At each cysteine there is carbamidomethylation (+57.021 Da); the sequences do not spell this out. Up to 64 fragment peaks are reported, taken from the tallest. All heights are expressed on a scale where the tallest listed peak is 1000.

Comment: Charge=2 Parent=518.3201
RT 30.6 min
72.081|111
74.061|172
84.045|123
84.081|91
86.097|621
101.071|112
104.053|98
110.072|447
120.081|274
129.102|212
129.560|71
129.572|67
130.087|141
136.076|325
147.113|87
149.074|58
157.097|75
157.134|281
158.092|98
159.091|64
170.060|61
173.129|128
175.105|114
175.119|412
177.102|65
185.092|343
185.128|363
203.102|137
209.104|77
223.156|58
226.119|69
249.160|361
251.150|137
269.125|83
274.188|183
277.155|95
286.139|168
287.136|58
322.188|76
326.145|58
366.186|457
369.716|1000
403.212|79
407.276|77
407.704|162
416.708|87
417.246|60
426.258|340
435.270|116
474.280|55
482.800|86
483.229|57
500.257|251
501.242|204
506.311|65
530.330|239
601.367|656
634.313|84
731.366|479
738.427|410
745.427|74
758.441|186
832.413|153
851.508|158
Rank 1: ALLHALIER (99%)
Theoretical neutral mass: 1034.6237 Da | Precursor error: +1.9 ppm | Backbone bonds with an ion: 7 of 8 | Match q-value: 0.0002 | Source protein: Uncharacterized protein (PSYICH_LOCUS1937, A0A9P0CLC3)
Ion assignments: y6^2 at 369.716 | y5 at 601.367 | imm. L/I at 86.097 | imm. H at 110.072 | y1 at 175.119 | y6 at 738.427 | b2 at 185.128 | y7^2 at 426.258 | a2 at 157.134 | y4 at 530.330 | y7 at 851.508 | internal LH at 251.150 | imm. E-H2O at 84.045 | b4 at 435.270 | y1-NH3 at 158.092 | y8^2 at 482.800 | a4 at 407.276 | internal HA at 209.104 | internal LHA at 322.188 | b5 at 506.311 | y3 at 417.246 | y2-NH3 at 287.136 | internal LH-CO at 223.156

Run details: The biological source of the sample is Psylliodes chrysocephalus. Recorded for this sample: material: whole body, adult females (pool of 4). Protein cleavage by trypsin. Spectra were acquired by HCD fragmentation; the instrument was Q Exactive.